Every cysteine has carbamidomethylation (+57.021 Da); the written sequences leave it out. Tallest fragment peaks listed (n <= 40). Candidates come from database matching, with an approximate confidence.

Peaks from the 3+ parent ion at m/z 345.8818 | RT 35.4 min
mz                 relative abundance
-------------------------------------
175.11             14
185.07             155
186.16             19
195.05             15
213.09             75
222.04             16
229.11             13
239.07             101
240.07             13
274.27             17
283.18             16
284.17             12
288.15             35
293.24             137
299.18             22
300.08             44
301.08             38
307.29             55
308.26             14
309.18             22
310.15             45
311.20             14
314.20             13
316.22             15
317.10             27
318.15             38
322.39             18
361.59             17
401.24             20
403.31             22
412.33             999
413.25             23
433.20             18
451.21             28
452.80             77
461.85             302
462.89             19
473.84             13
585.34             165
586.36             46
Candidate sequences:
* LVTHPSILR [99%]
Calculated monoisotopic mass: 1034.6237 Da
Error: -0.1 ppm
Share of listed intensity explained: 73%
Fragment annotation: a2+ = 185.07; b2+ = 213.09; y2+ = 288.15; y5++ = 293.24; b6-H2O++ = 309.18; b6++ = 318.15; y3+ = 401.24; y7++ = 412.33; b4+ = 451.21; y8++ = 461.85; y5+ = 585.34; y5+ M+1 = 586.36

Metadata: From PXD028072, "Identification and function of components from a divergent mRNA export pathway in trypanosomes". Source species: Trypanosoma cruzi Dm28c. Conditions of this sample: strain: Dm28c; genotype: wild type. Digestion protease: trypsin. Mass spectrometer: LTQ Orbitrap XL ETD. MS2 resolution: low (0.5 m/z tolerance).